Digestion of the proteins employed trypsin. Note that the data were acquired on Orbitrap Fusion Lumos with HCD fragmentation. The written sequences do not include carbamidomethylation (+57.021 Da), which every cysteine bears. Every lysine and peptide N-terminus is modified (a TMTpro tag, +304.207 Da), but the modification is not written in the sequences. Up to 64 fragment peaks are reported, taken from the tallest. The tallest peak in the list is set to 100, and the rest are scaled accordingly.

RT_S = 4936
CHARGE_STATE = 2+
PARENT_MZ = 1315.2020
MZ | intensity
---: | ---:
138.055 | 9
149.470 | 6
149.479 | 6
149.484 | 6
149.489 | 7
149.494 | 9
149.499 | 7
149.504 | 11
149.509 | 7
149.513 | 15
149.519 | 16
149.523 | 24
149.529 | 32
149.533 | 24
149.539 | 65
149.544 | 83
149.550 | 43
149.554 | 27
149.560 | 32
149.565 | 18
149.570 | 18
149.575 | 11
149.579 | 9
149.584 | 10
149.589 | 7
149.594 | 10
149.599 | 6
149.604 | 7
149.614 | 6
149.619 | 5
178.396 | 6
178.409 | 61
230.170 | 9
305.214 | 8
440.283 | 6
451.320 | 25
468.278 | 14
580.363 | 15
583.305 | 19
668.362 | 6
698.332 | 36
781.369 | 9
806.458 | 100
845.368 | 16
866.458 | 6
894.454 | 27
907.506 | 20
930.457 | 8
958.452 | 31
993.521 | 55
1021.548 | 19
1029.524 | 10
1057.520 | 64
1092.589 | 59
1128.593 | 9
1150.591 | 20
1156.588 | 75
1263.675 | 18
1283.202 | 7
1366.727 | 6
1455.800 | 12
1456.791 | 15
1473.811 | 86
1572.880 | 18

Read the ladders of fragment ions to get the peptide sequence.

A precursor at m/z 1315.2020 with charge 2+ means a neutral mass of 2628.389 Da.

The y series goes from the C-terminus, and its starting value is water plus a proton (19.018):
y1 451.320: +432.302 = K(+304.21)
y2 580.363: +129.043 = E
y4 806.458: +226.095 = tentatively E + P, order unknown
y5 907.506: +101.048 = T
y6 1021.548: +114.042 = N
y7 1150.591: +129.043 = E
y8 1263.675: +113.084 = L/I
y10 1473.811: +210.136 = tentatively L/I + P, order unknown
y11 1572.880: +99.069 = V
Subtract the last y ion from the whole peptide (MH+): 1056.52 = a gap (residues unknown)

b series, read from the N-terminus, starting from a proton (1.007):
b1 468.278: +467.271 = Y with the terminal +304.21
b2 583.305: +115.027 = D
b3 698.332: +115.027 = D
b4 845.368: +147.036 = M(+15.99)
b5 958.452: +113.084 = L/I
b6 1057.520: +99.068 = V
b7 1156.588: +99.068 = V
b9 1366.727: +210.139 = tentatively L/I + P, order unknown

Putting the steps together: YDDM(ox)LVV(210.139 Da)LENT(226.095 Da)EK. This is not a full sequence. Each L may be isoleucine.

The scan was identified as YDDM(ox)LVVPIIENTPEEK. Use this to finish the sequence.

- PI: calculated 210.137, observed 210.139
- PE: calculated 226.095, observed 226.095
Calculated mass 2628.385 Da; observed 2628.389 Da.

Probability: 0.99
Assignments:
- y4, 806.458
- y10, 1473.811
- b7, 1156.588
- b6, 1057.520
- b7-64, 1092.589
- b6-64, 993.521
- b3, 698.332
- b5, 958.452
- b5-64, 894.454
- y1, 451.320
- y7, 1150.591
- y5, 907.506
- b2, 583.305
- y6, 1021.548
- y11, 1572.880
- y8, 1263.675
- b4, 845.368
- y2, 580.363
- y10-17, 1456.791
- b1, 468.278
- y10-18, 1455.800
- a6, 1029.524
- b4-64, 781.369
- a7, 1128.593
- a5, 930.457
- cleaved tag, 305.214
- precursor-64^2, 1283.202
- b9, 1366.727
- int PIIENT, 668.362
- a1, 440.283